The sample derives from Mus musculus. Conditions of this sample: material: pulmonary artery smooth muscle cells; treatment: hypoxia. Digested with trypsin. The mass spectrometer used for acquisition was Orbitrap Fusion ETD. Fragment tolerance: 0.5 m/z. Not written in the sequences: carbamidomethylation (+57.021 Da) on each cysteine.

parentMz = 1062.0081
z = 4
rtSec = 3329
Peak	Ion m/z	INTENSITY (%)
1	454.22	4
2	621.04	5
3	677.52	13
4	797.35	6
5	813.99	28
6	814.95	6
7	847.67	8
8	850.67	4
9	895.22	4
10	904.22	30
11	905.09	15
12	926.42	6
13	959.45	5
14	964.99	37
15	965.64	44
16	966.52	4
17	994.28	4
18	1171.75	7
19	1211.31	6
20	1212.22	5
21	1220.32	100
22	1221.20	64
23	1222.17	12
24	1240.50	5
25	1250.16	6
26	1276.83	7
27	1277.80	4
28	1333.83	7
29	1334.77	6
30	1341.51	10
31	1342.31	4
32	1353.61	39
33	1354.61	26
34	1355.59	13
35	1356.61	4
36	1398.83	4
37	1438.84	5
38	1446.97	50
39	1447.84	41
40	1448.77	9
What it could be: {"CQDGSLWHQEAVTACAVTSLIKDLNINDHNGNPSAPPSK": "90%"}
Elemental formula: C179H282N54O62S2; Monoisotopic mass: 4244.0015 Da; Error: +0.4 ppm; Explained intensity: 19%; Bond coverage: 3 of 38; Protein's organism: Mus musculus
Assignments: 797.35 [y(8)] | 847.67 [b(7)] | 959.45 [y(18)++] | 1220.32 [y(12) or b(22)-NH3++] | 1333.83 [b(24)-H2O++]